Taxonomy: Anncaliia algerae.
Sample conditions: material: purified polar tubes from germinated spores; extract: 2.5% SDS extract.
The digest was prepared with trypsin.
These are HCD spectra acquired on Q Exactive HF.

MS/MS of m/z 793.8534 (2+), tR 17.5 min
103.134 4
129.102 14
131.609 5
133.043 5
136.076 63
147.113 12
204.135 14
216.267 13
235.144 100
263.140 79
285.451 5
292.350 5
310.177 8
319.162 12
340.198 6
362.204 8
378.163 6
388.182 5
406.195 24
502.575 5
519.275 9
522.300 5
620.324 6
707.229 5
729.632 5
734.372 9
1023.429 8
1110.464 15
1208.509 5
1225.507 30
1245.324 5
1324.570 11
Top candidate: VYVDSC[+57.0215]ENTLSN[+0.9840]GK - 99%
Elemental formula: C65H103N17O27S
Calculated monoisotopic mass: 1585.6930 Da
Precursor mass error: -0.5 ppm
Share of listed intensity explained: 85%
Protein match: Ribosomal protein L24 (H312_03322, A0A059EX28)
Location: 79-92
Order taken from the database: V1-Y2, C6-E7
Peaks accounted for: {"129.10": "y1-H2O", "133.04": "immonium C(cam)", "136.08": "immonium Y", "147.11": "y1", "204.14": "y2", "235.14": "a2", "263.14": "b2", "319.16": "y3", "362.20": "b3", "378.16": "internal YVD", "388.18": "y4-H2O", "406.20": "y4", "519.28": "y5", "620.32": "y6", "734.37": "y7", "1023.43": "y9", "1110.46": "y10", "1225.51": "y11", "1324.57": "y12"}